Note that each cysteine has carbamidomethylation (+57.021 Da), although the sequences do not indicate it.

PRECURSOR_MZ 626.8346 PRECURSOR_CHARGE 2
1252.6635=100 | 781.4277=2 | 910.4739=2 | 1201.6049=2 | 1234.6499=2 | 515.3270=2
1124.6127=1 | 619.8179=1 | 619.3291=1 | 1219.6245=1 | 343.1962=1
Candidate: GAK(hib)EEHGGLIR, 0.40 / other, 0.60
Peaks accounted for:
1252.6635=100 parent | 781.4277=2 y7 | 910.4739=2 y8 | 1201.6049=2 unknown | 1234.6499=2 unknown | 515.3270=2 y5
1124.6127=1 y9 | 619.8179=1 unknown | 619.3291=1 unknown | 1219.6245=1 unknown | 343.1962=1 b3

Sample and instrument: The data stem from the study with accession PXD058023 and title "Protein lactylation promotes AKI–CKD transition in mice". The sample was taken from Mus musculus. Sample conditions: material: kidney. Enzyme used for proteolysis: trypsin. Analysis was carried out on timsTOF Pro. Processing: isotope clusters collapsed and converted to charge 1; other peaks left as measured.